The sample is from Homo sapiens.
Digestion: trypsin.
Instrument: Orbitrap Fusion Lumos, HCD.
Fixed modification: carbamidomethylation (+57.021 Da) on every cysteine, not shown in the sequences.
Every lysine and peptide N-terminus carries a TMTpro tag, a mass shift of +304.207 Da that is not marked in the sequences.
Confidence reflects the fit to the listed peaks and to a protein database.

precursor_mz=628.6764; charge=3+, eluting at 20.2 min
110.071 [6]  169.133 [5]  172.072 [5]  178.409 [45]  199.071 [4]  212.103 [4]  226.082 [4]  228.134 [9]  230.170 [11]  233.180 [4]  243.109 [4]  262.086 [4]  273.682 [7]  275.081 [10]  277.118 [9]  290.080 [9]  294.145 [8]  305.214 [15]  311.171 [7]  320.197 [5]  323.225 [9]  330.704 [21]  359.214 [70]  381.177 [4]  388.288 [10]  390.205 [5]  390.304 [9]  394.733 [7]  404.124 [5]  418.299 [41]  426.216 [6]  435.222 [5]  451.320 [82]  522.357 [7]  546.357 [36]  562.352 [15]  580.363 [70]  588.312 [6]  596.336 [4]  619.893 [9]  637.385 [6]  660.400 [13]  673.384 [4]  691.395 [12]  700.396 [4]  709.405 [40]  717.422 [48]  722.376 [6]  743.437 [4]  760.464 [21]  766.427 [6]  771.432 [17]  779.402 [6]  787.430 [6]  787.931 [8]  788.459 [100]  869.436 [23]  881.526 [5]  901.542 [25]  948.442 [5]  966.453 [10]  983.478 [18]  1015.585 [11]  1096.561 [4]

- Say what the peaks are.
  451.320 = y1, 580.363 = y2, 709.405 = y3, 869.436 = y4, 435.222 = y4 2+, 983.478 = y5, 1096.561 = y6, 418.299 = b1, 546.357 = b2, 660.400 = b3, 717.422 = b4, 788.459 = b5, 901.542 = b6, 1015.585 = b7, 562.352 = y2-H2O, 691.395 = y3-H2O, 426.216 = y4-H2O 2+, 966.453 = y5-NH3, 700.396 = b4-NH3, 771.432 = b5-NH3, 390.304 = a1, 760.464 = a5, 172.072 = int(NG), 228.134 = int(LN), 243.109 = int(QN), 262.086 = int(CE-CO), 275.081 = int(NC), 290.080 = int(CE), 404.124 = int(NCE), 305.214 = tag ion

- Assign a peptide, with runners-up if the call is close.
  IQNGALNCEEK (0.99)

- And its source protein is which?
  Microtubule-actin cross-linking factor 1, isoforms 1/2/3/4/5 (MACF1, Q9UPN3), residues 436 to 446.

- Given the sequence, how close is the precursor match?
  Referenced to the computed m/z of 628.6762, the error is +0.3 ppm.

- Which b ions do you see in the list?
  b1, b2, b3, b4, b5, b6 and b7.